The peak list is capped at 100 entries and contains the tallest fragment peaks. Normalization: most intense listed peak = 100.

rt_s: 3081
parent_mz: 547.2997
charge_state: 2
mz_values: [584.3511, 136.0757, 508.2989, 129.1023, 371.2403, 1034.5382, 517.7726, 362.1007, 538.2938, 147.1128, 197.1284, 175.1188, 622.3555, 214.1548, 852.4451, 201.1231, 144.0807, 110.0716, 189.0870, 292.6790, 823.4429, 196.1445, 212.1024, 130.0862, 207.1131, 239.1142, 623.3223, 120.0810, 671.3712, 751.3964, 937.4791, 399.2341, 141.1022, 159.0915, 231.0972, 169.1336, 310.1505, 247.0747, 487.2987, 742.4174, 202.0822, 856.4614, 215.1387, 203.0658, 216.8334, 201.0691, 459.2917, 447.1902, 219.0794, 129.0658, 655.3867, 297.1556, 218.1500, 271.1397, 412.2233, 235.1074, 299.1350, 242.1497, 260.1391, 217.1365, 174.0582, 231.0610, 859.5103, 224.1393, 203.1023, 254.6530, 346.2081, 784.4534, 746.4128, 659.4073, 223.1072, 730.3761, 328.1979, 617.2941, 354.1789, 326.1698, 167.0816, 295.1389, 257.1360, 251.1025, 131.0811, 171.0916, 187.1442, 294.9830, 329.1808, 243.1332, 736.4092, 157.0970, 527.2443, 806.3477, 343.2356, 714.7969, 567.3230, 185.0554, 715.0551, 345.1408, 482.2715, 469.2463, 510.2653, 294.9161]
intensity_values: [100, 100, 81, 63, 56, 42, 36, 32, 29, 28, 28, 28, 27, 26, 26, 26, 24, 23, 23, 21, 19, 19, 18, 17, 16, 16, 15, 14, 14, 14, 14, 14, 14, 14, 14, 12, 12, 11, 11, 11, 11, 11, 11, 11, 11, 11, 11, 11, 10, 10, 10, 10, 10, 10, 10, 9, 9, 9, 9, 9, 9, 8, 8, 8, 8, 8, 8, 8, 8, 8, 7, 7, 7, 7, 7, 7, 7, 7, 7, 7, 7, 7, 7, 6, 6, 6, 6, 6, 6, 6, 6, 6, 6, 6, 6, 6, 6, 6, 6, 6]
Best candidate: QITEYLQAK (prob. 0.99)
Mods: none; Chemical formula: C49H80N12O16; Theoretical neutral mass: 1092.5815 Da; Precursor mass error: +3.0 ppm; Bonds covered: 7 of 8; From protein: Adenylyl-sulfate kinase (A0A0F7SLB2); Organism: Phaffia rhodozyma; Neutral mass: 1092.585 Da; Order not fixed by the main ion series: Q1-I2
Interpreted peaks: y1-H2O (129.10) | y1-NH3 (130.09) | Imm-Y (136.08) | y1 (147.11) | y2-NH3 (201.12) | a2 (214.15) | y2 (218.15) | b2-H2O (224.14) | b2 (242.15) | b3-NH3 (326.17) | y3-H2O (328.20) | y3-NH3 (329.18) | y3 (346.21) | y4 (459.29) | parent-H2O²⁺ (538.29) | b5-H2O (617.29) | y5 (622.36) | b6-H2O (730.38) | y6 (751.40) | y7 (852.45)

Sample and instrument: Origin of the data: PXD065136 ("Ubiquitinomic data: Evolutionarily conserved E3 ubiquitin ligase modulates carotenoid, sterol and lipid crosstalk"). The material is from Phaffia rhodozyma. Recorded for this sample: strain: CBS 6938; genotype: wild type; material: cells; time: 12 h culture; extract: K-ε-GG ubiquitin remnant peptide enrichment. The digestion used trypsin. Fragmentation was carried out by HCD, with Q Exactive HF-X as the instrument.